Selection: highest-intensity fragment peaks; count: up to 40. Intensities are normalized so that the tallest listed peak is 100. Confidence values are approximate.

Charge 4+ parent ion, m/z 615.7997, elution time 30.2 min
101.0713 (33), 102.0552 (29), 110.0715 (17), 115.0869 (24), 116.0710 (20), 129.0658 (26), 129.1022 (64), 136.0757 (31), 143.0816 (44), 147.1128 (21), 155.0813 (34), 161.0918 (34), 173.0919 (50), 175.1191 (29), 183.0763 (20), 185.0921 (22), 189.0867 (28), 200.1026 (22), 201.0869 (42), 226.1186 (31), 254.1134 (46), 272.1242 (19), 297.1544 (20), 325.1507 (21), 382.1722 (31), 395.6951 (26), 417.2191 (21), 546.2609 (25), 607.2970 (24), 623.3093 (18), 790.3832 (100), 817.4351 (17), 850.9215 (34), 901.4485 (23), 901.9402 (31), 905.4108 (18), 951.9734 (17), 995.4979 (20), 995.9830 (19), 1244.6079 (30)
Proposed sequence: EAAAGASTTAEQKPNKDPFEGQGR (near certain)
PTMs: none; Formula: C102H162N32O39; Calculated mass: 2459.1677 Da; Mass error: +0.8 ppm; Bonds covered: 12 of 23; Observed mass: 2459.170 Da; Order not fixed by the main ion series: E1-A2, A4-A6, A10-K13, P14-K16, P18-F19, G21-G23
Annotated peaks: imm Q (101.0713) | a(1) (102.0552) | int. AA-CO (115.0869) | int. AG (129.0658) | int. AA (143.0816) | int. ST-CO (161.0918) | a(2) (173.0919) | y(1) (175.1191) | b(2)-H2O (183.0763) | int. ST (189.0867) | int. AAG (200.1026) | b(2) (201.0869) | b(3)-H2O (254.1134) | b(3) (272.1242) | b(4)-H2O (325.1507) | b(5)-H2O (382.1722) | y(7) 2+ (395.6951) | y(4) (417.2191) | y(5) (546.2609) | y(7) (790.3832) | y(15) 2+ (850.9215) | y(16) 2+ (901.4485) | y(8) (905.4108) | y(17) 2+ (951.9734) | y(18) 2+ (995.4979) | y(11) (1244.6079)

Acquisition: Origin (species): Drosophila melanogaster. Protein cleavage by trypsin. Instrument: Q Exactive (fragmentation by HCD).